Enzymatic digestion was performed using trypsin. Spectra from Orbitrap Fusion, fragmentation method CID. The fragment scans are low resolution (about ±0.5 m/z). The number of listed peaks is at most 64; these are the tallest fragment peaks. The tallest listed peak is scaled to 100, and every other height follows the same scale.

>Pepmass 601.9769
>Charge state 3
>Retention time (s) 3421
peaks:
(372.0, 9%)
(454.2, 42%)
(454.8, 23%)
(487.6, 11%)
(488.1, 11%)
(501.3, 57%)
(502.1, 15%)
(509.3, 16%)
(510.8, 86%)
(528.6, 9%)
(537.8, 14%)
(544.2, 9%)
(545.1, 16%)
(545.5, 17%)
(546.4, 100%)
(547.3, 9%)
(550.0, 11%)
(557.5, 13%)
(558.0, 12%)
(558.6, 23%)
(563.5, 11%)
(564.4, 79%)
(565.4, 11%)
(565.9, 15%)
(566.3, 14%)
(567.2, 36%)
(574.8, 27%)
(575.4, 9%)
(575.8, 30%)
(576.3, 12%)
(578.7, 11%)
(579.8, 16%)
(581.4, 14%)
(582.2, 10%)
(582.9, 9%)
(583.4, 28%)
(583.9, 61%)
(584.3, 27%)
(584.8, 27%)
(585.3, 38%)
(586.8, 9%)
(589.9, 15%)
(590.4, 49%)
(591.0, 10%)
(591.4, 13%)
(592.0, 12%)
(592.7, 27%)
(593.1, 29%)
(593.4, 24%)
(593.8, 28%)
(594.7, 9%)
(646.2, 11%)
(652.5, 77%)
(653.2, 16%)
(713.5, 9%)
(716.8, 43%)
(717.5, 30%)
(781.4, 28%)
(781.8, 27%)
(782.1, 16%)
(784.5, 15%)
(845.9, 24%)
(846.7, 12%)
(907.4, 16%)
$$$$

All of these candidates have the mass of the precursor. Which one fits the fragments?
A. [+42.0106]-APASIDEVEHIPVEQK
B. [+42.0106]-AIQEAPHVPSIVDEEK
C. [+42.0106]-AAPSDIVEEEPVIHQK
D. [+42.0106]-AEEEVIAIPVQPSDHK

Best fit: D
Matches among the b and y ions: 3 for A, 4 for B, 1 for C and 13 for D.

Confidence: 0.99
Interpreted peaks: 372.0 (b3); 454.2 (y8²⁺); 501.3 (b4); 502.1 (b4 13C); 510.8 (y9²⁺); 546.4 (y10²⁺); 564.4 (y15³⁺); 583.4 (y5); 652.5 (y12²⁺); 713.5 (b6); 716.8 (y13²⁺); 781.4 (y14²⁺); 784.5 (b7); 845.9 (y15²⁺); 907.4 (y8)